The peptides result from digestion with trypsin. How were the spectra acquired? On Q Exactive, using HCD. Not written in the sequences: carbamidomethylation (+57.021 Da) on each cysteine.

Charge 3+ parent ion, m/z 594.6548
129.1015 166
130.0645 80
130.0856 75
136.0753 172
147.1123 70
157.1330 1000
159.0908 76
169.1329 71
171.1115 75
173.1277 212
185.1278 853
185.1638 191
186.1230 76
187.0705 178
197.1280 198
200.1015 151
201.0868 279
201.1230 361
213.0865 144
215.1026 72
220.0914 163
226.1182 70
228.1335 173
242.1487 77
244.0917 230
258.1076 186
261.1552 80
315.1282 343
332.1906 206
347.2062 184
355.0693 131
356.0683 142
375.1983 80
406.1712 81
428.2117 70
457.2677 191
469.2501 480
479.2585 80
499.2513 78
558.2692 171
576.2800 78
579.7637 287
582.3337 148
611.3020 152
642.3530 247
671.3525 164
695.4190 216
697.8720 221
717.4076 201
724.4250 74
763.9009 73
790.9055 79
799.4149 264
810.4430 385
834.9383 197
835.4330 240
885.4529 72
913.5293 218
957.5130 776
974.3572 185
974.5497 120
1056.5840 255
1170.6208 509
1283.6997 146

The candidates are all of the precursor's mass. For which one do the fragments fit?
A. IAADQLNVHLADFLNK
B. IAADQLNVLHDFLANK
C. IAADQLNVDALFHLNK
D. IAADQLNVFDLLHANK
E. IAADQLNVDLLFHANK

Best fit: D

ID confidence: 0.99
Assignments: [(129.1015, "y1-H2O"), (130.0856, "y1-NH3"), (147.1123, "y1"), (157.1330, "a2"), (185.1278, "b2"), (187.0705, "internal-AD"), (228.1335, "internal-LN"), (242.1487, "internal-QL"), (244.0917, "internal-DQ"), (258.1076, "internal-AAD"), (261.1552, "y2"), (315.1282, "internal-ADQ"), (332.1906, "y3"), (428.2117, "internal-ADQL"), (469.2501, "y4"), (479.2585, "y8++"), (499.2513, "b5"), (582.3337, "y5"), (642.3530, "y11++"), (695.4190, "y6"), (697.8720, "y12-NH3++"), (763.9009, "y13++"), (790.9055, "y14-NH3++"), (799.4149, "y14++"), (810.4430, "y7"), (834.9383, "y15++"), (835.4330, "y15++ isotope"), (957.5130, "y8"), (1056.5840, "y9"), (1170.6208, "y10"), (1283.6997, "y11")]